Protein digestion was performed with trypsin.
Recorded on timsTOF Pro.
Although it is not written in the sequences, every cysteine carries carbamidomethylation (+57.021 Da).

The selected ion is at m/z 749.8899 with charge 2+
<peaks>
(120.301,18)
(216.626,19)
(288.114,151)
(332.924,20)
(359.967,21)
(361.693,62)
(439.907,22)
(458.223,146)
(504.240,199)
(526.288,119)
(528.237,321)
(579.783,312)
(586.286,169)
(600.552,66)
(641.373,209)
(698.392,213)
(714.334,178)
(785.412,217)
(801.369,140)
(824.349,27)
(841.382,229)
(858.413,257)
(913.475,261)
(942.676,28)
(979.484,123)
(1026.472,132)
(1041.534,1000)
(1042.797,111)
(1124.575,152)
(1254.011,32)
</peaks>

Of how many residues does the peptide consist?
The peptide is 15 residues long.

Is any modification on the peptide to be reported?
Yes, the peptide is modified: acetylation on the N-terminus.

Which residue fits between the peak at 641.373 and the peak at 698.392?
The peaks are 57.019 apart, matching glycine (G) with residue mass 57.021.

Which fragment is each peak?
y6	641.373
y7 +G	698.392
y8 +S	785.412
y9 +Q	913.475
y10 +Q	1041.534
b3 +(ac)-SSA	288.114
b5 +AV	458.223
b6 +Q	586.286
b7 +Q	714.334
b8 +S	801.369
b11 +GPA	1026.472
b9-NH3	841.382

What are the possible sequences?
(ac)-SSAAVQQSGPAIANR
How sure: strong

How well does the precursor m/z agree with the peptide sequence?
With a calculated m/z of 749.8841, the error comes to +7.8 ppm.

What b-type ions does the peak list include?
b3, b5, b6, b7, b8 and b11.

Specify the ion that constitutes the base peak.
That's y10 at m/z 1041.534, in other words the last 10 residues (QQSGPAIANR), charge 1+.